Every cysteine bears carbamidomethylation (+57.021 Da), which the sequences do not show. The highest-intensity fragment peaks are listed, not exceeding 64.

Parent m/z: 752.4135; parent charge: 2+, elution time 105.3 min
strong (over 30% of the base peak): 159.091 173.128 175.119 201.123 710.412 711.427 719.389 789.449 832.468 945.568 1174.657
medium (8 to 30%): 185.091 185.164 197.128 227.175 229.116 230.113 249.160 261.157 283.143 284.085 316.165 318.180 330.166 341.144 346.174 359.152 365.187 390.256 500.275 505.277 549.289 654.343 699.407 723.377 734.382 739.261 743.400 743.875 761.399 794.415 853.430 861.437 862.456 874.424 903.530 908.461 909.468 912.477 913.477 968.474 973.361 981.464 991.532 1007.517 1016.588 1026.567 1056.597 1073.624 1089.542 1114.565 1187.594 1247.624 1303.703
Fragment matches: {"y(5)": 549.289, "y(7)": 719.389, "y(8)": 832.468, "y(9)": 945.568, "y(10)": 1073.624, "y(11)": 1174.657, "y(12)": 1303.703, "b(2)": 201.123, "b(3)": 330.166, "y(10)-17": 1056.597, "b(6)-18": 654.343, "a(2)": 173.128, "parent-18^2": 743.400, "int LL": 227.175, "int TQ": 230.113, "int ETQ-18": 341.144, "int ETQ": 359.152}
Putative peptide: SLETQLLGLESSVK (very strong)
Modifications: none
Formula: C65H114N16O24
Intensity explained: 44%
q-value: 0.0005
Stretches of unproven order: S1-L2, G8-L9, E10-K14

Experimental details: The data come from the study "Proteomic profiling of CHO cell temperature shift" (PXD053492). Species sampled: Cricetulus griseus. Experimental condition: strain: CHO-K1 (monoclonal antibody producing); material: cells; medium: SFM-II; treatment: 37 °C (no shift). Enzymatic digestion was performed using trypsin. The instrument in this experiment was Orbitrap Eclipse; ions were fragmented by HCD.